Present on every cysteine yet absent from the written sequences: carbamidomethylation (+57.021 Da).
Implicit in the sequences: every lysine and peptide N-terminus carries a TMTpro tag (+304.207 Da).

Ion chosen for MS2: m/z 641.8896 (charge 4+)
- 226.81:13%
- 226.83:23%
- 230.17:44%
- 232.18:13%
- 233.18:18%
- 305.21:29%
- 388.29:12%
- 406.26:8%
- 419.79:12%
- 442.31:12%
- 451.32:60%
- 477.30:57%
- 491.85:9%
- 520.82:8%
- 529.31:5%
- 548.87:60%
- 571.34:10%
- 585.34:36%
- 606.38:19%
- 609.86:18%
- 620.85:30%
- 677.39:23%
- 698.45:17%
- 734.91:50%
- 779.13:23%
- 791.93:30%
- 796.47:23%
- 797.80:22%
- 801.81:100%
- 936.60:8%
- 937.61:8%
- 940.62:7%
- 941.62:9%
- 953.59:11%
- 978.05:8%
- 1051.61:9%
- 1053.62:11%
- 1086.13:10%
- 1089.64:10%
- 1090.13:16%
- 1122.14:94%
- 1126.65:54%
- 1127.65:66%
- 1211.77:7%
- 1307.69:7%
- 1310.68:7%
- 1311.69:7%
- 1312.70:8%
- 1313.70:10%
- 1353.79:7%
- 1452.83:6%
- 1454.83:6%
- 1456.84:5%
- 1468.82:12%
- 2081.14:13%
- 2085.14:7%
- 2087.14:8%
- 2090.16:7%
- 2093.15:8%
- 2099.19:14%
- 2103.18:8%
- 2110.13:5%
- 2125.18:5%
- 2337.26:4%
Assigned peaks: 305.21: tag ion | 406.26: b1 | 419.79: b2^2 | 442.31: y2^2 | 451.32: y1 | 477.30: b3^2 | 491.85: y3^2 | 520.82: b4^2 | 548.87: y4^2 | 585.34: b5^2 | 606.38: y5^2 | 620.85: b6^2 | 677.39: b7^2 | 698.45: y7^2 | 734.91: b8^2 | 791.93: b9^2 | 953.59: b3 | 1211.77: y5 | 1353.79: b7 | 1468.82: b8
Best match: TKDSEALDNVKK
Match probability: 99%
Mods: only the fixed ones; Chemical formula: C88[13C]28H198N20[15N]8O34; Share of listed intensity explained: 39%; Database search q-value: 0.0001; Species: Bdellovibrio bacteriovorus; Order not shown by the fragments: none

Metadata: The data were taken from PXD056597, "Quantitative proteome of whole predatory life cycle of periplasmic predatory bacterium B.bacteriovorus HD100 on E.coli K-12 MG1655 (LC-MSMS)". This sample is of Bdellovibrio bacteriovorus HD100 origin. Experimental condition: strain: HD100 and K-12 MG1655; material: cell pellet; genotype: wild type; medium: Ca/HEPES buffer. Protease: trypsin. What were the spectra measured on? Orbitrap Fusion Lumos.